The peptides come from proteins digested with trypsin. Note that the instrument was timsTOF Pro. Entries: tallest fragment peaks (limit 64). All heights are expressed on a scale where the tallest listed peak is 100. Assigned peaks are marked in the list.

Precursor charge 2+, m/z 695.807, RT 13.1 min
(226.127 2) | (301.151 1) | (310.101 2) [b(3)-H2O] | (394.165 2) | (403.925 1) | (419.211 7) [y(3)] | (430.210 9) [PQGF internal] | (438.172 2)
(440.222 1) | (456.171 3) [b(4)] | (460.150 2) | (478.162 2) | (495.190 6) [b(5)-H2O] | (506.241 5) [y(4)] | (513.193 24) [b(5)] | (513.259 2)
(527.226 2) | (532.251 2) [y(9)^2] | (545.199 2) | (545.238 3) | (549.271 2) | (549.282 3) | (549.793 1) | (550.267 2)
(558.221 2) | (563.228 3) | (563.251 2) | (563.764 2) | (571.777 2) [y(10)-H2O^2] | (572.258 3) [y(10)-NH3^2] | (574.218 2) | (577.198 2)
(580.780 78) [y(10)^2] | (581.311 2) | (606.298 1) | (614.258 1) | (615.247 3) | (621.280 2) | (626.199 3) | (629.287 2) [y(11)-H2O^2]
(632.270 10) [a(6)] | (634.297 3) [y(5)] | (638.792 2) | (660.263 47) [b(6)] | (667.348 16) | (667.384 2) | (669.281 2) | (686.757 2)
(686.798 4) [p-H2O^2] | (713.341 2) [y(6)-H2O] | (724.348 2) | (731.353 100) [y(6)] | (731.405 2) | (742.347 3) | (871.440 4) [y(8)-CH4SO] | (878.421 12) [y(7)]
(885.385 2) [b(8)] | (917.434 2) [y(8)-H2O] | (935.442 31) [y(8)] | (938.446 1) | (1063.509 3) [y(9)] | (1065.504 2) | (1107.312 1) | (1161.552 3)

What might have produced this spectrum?
1. DDPQGFPQSPM(ox)R (prob. 0.98)